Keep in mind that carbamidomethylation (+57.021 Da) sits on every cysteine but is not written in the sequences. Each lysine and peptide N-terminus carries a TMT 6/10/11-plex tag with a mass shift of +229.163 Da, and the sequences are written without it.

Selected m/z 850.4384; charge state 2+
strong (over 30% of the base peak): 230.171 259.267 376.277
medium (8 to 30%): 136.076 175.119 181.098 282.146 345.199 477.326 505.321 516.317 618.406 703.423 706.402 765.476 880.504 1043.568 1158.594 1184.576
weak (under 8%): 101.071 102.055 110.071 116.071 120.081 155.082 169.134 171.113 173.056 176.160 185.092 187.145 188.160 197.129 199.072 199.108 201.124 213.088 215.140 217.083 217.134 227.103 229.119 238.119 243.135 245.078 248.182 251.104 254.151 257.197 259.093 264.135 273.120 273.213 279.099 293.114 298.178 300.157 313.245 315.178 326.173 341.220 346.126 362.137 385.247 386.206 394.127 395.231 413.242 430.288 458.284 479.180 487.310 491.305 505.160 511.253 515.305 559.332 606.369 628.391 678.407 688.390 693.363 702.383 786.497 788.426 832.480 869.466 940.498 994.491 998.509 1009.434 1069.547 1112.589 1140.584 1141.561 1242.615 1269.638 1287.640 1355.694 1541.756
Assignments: 175.12 (y1); 516.32 (y4); 702.38 (y6); 994.49 (y8); 1141.56 (y9); 1242.62 (y10); 1355.69 (y11); 345.20 (b1); 458.28 (b2); 559.33 (b3); 706.40 (b4); 869.47 (b5); 998.51 (b6); 1069.55 (b7); 1184.58 (b8); 273.12 (y2-NH3); 386.21 (y3-NH3); 688.39 (b4-H2O); 430.29 (a2); 678.41 (a4); 102.06 (imm. E); 120.08 (imm. F); 136.08 (imm. Y); 230.17 (intact tag)
Top hit: DLTFYEADLLDR
Est. probability: 99%
Next best: none
Mods: only the fixed ones
Formula: C74[13C]4H119N16[15N]O25
Calculated mass: 1698.8668 Da
Precursor mass error: -2.7 ppm
Matched intensity: 26%
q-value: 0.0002
Measured neutral mass: 1698.862 Da
Residues whose order the peaks leave open: L9-D11

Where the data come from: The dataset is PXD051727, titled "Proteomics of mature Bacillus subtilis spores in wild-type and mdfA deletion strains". Taxonomy: Bacillus subtilis PY79. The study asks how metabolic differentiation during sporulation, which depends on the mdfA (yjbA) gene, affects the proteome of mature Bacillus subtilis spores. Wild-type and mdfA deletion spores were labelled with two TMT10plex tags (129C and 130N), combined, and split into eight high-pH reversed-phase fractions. The sample: strain: PY79; material: mature spores; extract: high pH reversed-phase peptide fraction; fraction: 1. Peptides were produced with trypsin as the protease. Acquisition was done on Orbitrap Fusion.